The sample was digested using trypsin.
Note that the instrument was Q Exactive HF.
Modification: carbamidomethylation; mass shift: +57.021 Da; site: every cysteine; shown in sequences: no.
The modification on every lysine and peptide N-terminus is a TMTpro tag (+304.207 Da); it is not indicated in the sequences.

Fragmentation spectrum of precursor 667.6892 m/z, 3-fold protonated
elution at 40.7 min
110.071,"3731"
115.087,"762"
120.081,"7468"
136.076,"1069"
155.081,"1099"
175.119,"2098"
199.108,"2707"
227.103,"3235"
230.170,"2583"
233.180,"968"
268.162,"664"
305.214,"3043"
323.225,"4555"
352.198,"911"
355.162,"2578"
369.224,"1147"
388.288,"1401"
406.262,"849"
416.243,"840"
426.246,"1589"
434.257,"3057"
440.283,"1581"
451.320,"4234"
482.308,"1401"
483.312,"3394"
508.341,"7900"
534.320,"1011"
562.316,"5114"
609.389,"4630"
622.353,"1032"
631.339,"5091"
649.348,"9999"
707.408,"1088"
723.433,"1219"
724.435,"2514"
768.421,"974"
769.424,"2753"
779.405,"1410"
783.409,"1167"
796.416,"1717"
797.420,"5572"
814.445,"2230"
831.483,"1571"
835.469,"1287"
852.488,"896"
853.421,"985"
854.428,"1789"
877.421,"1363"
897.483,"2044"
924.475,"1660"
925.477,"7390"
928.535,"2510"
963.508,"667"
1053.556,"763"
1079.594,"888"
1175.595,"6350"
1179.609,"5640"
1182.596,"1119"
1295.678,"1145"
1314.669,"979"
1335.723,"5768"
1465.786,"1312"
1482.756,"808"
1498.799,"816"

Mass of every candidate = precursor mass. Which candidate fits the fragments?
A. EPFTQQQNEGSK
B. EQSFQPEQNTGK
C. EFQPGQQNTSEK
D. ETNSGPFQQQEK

Option B. Looking at matched b and y ions, we get 2 for A, 10 for B, 2 for C and 3 for D.

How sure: confident
Peaks accounted for: 120.081 -> imm F; 305.214 -> intact tag; 355.162 -> int. QPE; 406.262 -> a1; 426.246 -> y5²⁺; 434.257 -> b1; 451.320 -> y1; 508.341 -> y2; 534.320 -> a2; 562.316 -> b2; 609.389 -> y3; 631.339 -> b3-H2O; 649.348 -> b3; 723.433 -> y4; 768.421 -> a4; 796.416 -> b4; 924.475 -> b5; 963.508 -> y6-NH3